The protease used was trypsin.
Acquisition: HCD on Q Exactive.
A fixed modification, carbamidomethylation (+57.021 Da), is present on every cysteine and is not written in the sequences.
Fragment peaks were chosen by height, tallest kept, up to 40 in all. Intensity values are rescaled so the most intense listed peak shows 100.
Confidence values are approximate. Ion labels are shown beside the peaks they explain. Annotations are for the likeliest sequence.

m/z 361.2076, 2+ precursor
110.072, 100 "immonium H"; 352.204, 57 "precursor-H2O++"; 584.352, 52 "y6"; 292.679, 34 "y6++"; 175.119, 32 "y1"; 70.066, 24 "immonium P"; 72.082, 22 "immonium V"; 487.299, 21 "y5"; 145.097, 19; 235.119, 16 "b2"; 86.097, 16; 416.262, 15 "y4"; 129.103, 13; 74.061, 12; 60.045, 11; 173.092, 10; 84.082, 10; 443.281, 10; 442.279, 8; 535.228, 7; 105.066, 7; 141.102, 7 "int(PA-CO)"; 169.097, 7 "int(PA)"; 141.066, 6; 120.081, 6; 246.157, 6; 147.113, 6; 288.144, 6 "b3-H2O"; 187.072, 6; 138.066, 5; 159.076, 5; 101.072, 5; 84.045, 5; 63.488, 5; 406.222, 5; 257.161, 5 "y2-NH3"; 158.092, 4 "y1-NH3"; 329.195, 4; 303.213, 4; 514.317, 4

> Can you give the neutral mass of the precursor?
720.401 Da, i.e. (m/z − 1.00728) × 2.

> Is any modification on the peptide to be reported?
No, nothing to report.

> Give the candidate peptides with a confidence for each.
HPAAAVR
Confidence: 0.90

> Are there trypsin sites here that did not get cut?
None.

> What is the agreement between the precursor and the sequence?
Theoretical m/z = 361.2088, thus error = -3.4 ppm.